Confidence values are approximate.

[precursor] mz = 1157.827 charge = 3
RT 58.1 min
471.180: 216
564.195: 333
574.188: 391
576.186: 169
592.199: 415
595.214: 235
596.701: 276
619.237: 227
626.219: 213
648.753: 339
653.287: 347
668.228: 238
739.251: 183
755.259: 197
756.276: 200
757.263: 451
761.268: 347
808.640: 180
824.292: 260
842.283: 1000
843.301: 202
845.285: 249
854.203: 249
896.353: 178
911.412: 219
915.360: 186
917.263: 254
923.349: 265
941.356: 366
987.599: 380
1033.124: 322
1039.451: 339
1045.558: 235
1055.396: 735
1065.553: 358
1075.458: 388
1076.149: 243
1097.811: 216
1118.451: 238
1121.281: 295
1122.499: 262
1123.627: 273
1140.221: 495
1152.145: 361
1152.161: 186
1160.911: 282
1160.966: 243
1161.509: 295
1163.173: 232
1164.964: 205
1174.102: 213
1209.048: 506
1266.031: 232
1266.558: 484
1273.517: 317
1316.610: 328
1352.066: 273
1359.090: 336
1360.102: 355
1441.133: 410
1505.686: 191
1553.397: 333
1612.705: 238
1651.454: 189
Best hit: SC[+57.0215]ESQYSVNPELATMSYFHPSEGVSDTSFSK
Reliability: 60%
Measured neutral mass: 3470.459 Da
Peaks accounted for: y19++ = 1039.451, y22++ = 1209.048, y29++ = 1612.705, b5 = 592.199, b6 = 755.259, b7 = 842.283, b8 = 941.356, b9 = 1055.396, b5-H2O = 574.188, b8-H2O = 923.349, precursor-NH3+++ = 1152.161

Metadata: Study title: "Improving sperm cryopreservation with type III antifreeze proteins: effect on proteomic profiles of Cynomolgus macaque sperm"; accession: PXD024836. Experimental condition: organism: Macaca fascicularis; material: sperm. Enzyme: trypsin. Data were collected on timsTOF Pro.